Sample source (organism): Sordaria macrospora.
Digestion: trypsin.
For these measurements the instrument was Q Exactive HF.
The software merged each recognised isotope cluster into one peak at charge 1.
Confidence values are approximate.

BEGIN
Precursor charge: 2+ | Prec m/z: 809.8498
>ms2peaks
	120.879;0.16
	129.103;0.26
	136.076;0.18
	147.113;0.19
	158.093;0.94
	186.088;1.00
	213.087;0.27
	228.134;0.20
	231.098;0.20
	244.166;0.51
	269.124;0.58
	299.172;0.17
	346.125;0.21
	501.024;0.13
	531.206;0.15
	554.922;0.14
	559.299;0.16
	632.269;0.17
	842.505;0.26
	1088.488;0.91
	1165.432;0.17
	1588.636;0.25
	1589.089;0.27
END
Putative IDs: {"NATEDPDAMDVDTPK": "probable, 90%"}
PTMs: none
Chemical formula: C65H103N17O29S
Protein: Nucleolar GTP-binding protein 1 (SMACR_01700, A0A8S8ZYM8)
Order taken from the database: N1-A2, T3-D5, P6-T13
Marked peaks:
y1-H2O	129.103
y1	147.113
a2	158.093
b2	186.088
internal DP	213.087
internal TE	231.098
y2	244.166
b3-H2O	269.124
internal TED	346.125
b5	531.206
y10	1088.488